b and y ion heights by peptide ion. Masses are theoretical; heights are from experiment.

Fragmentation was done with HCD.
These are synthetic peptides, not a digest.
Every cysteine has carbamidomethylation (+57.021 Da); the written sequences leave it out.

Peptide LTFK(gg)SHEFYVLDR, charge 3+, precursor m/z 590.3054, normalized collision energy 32
175.1190(27) <y(1)>
215.1390(25) <b(2)>
290.1459(6) <y(2)>
403.2299(20) <y(3)>
502.2984(24) <y(4)>
539.7695(9) <y(8)²⁺>
583.2855(22) <y(9)²⁺>
665.3617(31) <y(5)>
704.3544(45) <y(10)²⁺>
777.8886(100) <y(11)²⁺>
812.4301(33) <y(6)>
828.4125(72) <y(12)²⁺>
941.4727(25) <y(7)>
1078.5316(19) <y(8)>
1165.5636(41) <y(9)>

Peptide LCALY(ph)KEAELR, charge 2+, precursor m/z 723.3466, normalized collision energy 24
175.1190(24) <y(1)>
274.1220(44) <b(2)>
288.2030(72) <y(2)>
345.1591(45) <b(3)>
417.2456(6) <y(3)>
458.2432(17) <b(4)>
488.2827(17) <y(4)>
551.2706(12) <y(8)²⁺>
586.7892(100) <y(9)²⁺>
617.3253(22) <y(5)>
666.8045(88) <y(10)²⁺>
701.2728(29) <b(5)>
745.4203(29) <y(6)>
958.4104(19) <b(7)>
988.4500(51) <y(7)>
1029.4475(15) <b(8)>
1101.5341(33) <y(8)>
1158.4901(46) <b(9)>
1172.5712(62) <y(9)>
1271.5741(17) <b(10)>

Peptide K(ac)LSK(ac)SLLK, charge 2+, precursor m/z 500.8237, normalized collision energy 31
147.1128(11) <y(1)>
260.1969(9) <y(2)>
284.1969(14) <b(2)>
371.2289(7) <b(3)>
373.2809(4) <y(3)>
460.3130(9) <y(4)>
541.3344(1) <b(4)>
628.3665(2) <b(5)>
630.4185(8) <y(5)>
717.4505(100) <y(6)>
741.4505(2) <b(6)>
830.5346(26) <y(7)>

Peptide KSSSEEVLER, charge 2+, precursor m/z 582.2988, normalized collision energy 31
175.1190(17) <y(1)>
216.1343(13) <b(2)>
303.1663(2) <b(3)>
304.1616(5) <y(2)>
390.1983(1) <b(4)>
417.2456(8) <y(3)>
516.3140(10) <y(4)>
519.2409(3) <b(5)>
645.3566(13) <y(5)>
648.2835(3) <b(6)>
747.3519(5) <b(7)>
774.3992(12) <y(6)>
860.4360(3) <b(8)>
861.4312(17) <y(7)>
948.4633(56) <y(8)>
989.4786(4) <b(9)>
1035.4952(100) <y(9)>

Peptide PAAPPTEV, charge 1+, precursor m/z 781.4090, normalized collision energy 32
169.0972(4) <b(2)>
240.1343(4) <b(3)>
337.1870(6) <b(4)>
445.2293(11) <y(4)>
535.2875(1) <b(6)>
542.2820(100) <y(5)>
613.3192(5) <y(6)>
664.3301(4) <b(7)>

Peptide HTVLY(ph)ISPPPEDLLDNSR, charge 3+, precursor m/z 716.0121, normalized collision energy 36
175.1190(18) <y(1)>
239.1139(28) <b(2)>
376.1939(23) <y(3)>
447.7097(5) <b(7)²⁺>
451.2664(24) <b(4)>
491.2209(8) <y(4)>
529.7593(27) <y(9)²⁺>
578.2856(100) <y(10)²⁺>
604.3049(20) <y(5)>
626.8120(40) <y(11)²⁺>
694.2960(42) <b(5)>
717.3890(28) <y(6)>
807.3801(14) <b(6)>
832.4159(32) <y(7)>
894.4121(20) <b(7)>
961.4585(16) <y(8)>
1058.5112(80) <y(9)>
1155.5641(42) <y(10)>

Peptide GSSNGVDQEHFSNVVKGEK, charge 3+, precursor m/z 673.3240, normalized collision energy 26
145.0608(16) <b(2)>
147.1128(8) <y(1)>
333.1768(12) <y(3)>
346.1357(4) <b(4)>
387.2294(2) <y(7)²⁺>
403.1572(2) <b(5)>
461.2718(7) <y(4)>
504.2797(3) <y(9)²⁺>
560.3402(7) <y(5)>
572.8091(11) <y(10)²⁺>
637.3304(9) <y(11)²⁺>
701.3597(18) <y(12)²⁺>
758.8732(100) <y(13)²⁺>
773.4516(3) <y(7)>
808.4073(32) <y(14)²⁺>
836.9181(90) <y(15)²⁺>
860.4836(8) <y(8)>
893.9396(51) <y(16)²⁺>
937.4556(44) <y(17)²⁺>
1007.5520(8) <y(9)>
1144.6110(4) <y(10)>

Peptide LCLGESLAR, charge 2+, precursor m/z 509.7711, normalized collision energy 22
175.1190(2) <y(1)>
246.1561(3) <y(2)>
274.1220(88) <b(2)>
359.2401(2) <y(3)>
373.2138(2) <y(7)²⁺>
387.2061(19) <b(3)>
444.2275(4) <b(4)>
446.2722(10) <y(4)>
453.2291(31) <y(8)²⁺>
573.2701(3) <b(5)>
575.3148(6) <y(5)>
632.3362(59) <y(6)>
745.4203(100) <y(7)>
905.4509(8) <y(8)>

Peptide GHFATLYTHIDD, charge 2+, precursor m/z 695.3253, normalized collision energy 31
195.0876(100) <b(2)>
249.0717(3) <y(2)>
314.1661(2) <b(6)²⁺>
342.1561(38) <b(3)>
362.1558(3) <y(3)>
413.1932(13) <b(4)>
499.2147(18) <y(4)>
514.2408(7) <b(5)>
514.7510(21) <b(9)²⁺>
571.2931(6) <b(10)²⁺>
600.2624(15) <y(5)>
627.3250(6) <b(6)>
628.8066(7) <b(11)²⁺>
666.8146(2) <y(11)²⁺>
763.3257(7) <y(6)>
790.3882(7) <b(7)>
876.4098(5) <y(7)>
891.4359(13) <b(8)>
977.4575(10) <y(8)>
1028.4949(3) <b(9)>
1048.4945(17) <y(9)>
1195.5630(25) <y(10)>

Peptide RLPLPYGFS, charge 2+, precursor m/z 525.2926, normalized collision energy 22
106.0499(14) <y(1)>
253.1183(21) <y(2)>
270.1924(9) <b(2)>
289.1947(9) <b(5)²⁺>
310.1397(8) <y(3)>
370.7263(3) <b(6)²⁺>
399.2371(35) <b(7)²⁺>
472.7713(86) <b(8)²⁺>
480.3293(54) <b(4)>
570.2559(41) <y(5)>
577.3820(3) <b(5)>
740.4454(38) <b(6)>
780.3926(5) <y(7)>
797.4669(100) <b(7)>
944.5353(20) <b(8)>

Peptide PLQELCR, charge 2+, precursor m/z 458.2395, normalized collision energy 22
175.1190(4) <y(1)>
211.1441(42) <b(2)>
335.1496(6) <y(2)>
339.2027(16) <b(3)>
353.1711(6) <y(5)²⁺>
409.7131(6) <y(6)²⁺>
448.2337(11) <y(3)>
468.2453(6) <b(4)>
577.2762(29) <y(4)>
581.3293(2) <b(5)>
705.3348(100) <y(5)>
741.3600(1) <b(6)>
818.4189(26) <y(6)>

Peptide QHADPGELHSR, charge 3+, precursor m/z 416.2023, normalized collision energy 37
175.1190(42) <y(1)>
200.1086(47) <y(3)²⁺>
256.6506(13) <y(4)²⁺>
262.1510(60) <y(2)>
266.1248(10) <b(2)>
321.1719(4) <y(5)²⁺>
349.6826(11) <y(6)²⁺>
398.2090(45) <y(7)²⁺>
399.2099(100) <y(3)>
452.1888(3) <b(4)>
512.2939(60) <y(4)>
641.3365(23) <y(5)>
698.3580(66) <y(6)>
795.4108(24) <y(7)>

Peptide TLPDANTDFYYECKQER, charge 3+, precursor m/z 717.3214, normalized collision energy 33
175.1190(52) <y(1)>
215.1390(40) <b(2)>
304.1616(29) <y(2)>
427.2187(9) <b(4)>
432.2201(21) <y(3)>
506.7295(20) <y(7)²⁺>
560.3151(26) <y(4)>
588.2611(13) <y(8)²⁺>
661.7953(46) <y(9)²⁺>
719.3088(30) <y(10)²⁺>
720.3458(56) <y(5)>
769.8326(37) <y(11)²⁺>
826.8541(30) <y(12)²⁺>
849.3883(67) <y(6)>
862.3727(67) <y(13)²⁺>
919.8862(78) <y(14)²⁺>
968.4125(93) <y(15)²⁺>
1012.4517(100) <y(7)>
1175.5150(52) <y(8)>
1322.5834(32) <y(9)>
1437.6104(13) <y(10)>